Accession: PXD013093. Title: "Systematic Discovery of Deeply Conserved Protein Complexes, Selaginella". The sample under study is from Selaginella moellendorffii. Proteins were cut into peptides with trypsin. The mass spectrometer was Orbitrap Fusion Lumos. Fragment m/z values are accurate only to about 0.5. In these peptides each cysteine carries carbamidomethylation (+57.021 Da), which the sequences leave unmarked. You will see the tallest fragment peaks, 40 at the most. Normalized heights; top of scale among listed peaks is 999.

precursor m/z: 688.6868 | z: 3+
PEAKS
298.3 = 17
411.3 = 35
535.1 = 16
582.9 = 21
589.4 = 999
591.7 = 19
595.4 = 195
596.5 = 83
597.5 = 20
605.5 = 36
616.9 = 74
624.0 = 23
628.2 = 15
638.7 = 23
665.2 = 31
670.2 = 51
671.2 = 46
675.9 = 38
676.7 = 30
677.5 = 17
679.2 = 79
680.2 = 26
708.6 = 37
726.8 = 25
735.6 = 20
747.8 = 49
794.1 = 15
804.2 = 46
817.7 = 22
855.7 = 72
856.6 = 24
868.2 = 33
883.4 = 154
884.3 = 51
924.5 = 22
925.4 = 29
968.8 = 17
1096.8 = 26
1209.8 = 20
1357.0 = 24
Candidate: SELQIHDSWLFLPWHR
Match confidence: secure
PTMs: none
Theoretical neutral mass: 2063.0377 Da
Error: +0.4 ppm
Share of listed intensity explained: 23%
Bonds covered: 5 of 15
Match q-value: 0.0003
Order taken from the database: S1-Q4, H6-W9, F11-L12, P13-R16
Annotation: y4 (595.4); y4 isotope (596.5); b10^2+ (605.5); b12-H2O^2+ (726.8); y11^2+ (747.8); y12^2+ (804.2); y6 (855.7); y6 isotope (856.6); y7 (968.8); b9 (1096.8); b10 (1209.8)